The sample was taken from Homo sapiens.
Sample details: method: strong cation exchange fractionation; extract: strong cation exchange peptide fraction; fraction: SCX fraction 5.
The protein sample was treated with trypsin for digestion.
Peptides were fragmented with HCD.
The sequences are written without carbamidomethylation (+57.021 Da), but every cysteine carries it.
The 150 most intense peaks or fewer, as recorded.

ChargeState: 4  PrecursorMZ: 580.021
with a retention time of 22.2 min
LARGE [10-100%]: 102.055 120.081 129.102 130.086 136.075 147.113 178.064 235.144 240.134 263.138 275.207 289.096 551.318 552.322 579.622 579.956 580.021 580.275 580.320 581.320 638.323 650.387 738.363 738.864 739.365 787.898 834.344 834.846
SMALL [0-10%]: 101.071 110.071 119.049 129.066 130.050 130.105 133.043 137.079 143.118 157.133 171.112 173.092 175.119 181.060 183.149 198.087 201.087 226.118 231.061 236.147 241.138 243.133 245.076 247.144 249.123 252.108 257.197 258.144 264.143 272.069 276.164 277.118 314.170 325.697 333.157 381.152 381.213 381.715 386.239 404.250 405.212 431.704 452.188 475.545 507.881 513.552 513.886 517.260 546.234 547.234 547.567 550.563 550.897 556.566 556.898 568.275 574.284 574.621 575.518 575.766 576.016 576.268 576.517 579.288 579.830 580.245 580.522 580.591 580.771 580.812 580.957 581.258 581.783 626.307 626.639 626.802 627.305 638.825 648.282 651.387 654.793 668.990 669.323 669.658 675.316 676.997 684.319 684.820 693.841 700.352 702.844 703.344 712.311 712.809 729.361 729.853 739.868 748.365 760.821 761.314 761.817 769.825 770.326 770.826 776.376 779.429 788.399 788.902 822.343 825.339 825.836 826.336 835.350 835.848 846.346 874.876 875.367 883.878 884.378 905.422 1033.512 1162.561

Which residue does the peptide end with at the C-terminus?
K (lysine).

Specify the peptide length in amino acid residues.
18 residues.

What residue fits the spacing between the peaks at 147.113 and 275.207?
The spacing of 128.094 matches lysine (K), whose residue mass is 128.095.

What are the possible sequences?
CQKEFEKDKDDDEVFEKK 99%

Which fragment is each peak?
147.11: y(1), 275.21: y(2), 404.25: y(3), 551.32: y(4), 276.16: y(4)++, 650.39: y(5), 325.70: y(5)++, 779.43: y(6), 684.32: y(11)++, 748.37: y(12)++, 677.00: y(16)+++, 289.10: b(2), 546.23: b(4), 822.34: b(6), 654.79: b(10)++, 712.31: b(11)++, 769.83: b(12)++, 513.55: b(12)+++, 834.34: b(13)++, 556.57: b(13)+++, 883.88: b(14)++, 129.10: y(1)-H2O, 130.09: y(1)-NH3, 257.20: y(2)-H2O, 386.24: y(3)-H2O, 381.21: y(6)-H2O++, 675.32: y(11)-H2O++, 272.07: b(2)-NH3, 760.82: b(12)-H2O++, 825.34: b(13)-H2O++, 825.84: b(13)-NH3++, 874.88: b(14)-H2O++, 133.04: a(1), 575.52: precursor-H2O++++, 575.77: precursor-NH3++++, 580.02: precursor++++, 405.21: int KEF, 101.07: Imm-Q, 102.06: Imm-E, 120.08: Imm-F, 130.11: y(1)-H2O iso1, 381.72: y(6)-H2O++ iso1, 513.89: b(12)+++ iso1, 552.32: y(4) iso1, 556.90: b(13)+++ iso1, 576.02: precursor-NH3++++ iso1, 576.27: precursor-NH3++++ iso2, 576.52: precursor-NH3++++ iso3, 580.28: precursor++++ iso1, 580.52: precursor++++ iso2, 580.77: precursor++++ iso3, 651.39: y(5) iso1, 684.82: y(11)++ iso1, 712.81: b(11)++ iso1, 770.33: b(12)++ iso1, 770.83: b(12)++ iso2, 826.34: b(13)-NH3++ iso1, 834.85: b(13)++ iso1, 835.35: b(13)++ iso2, 835.85: b(13)++ iso3, 884.38: b(14)++ iso1

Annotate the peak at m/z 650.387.
You are looking at y(5) at m/z 650.387, which corresponds to the last 5 residues (VFEKK), charge 1+.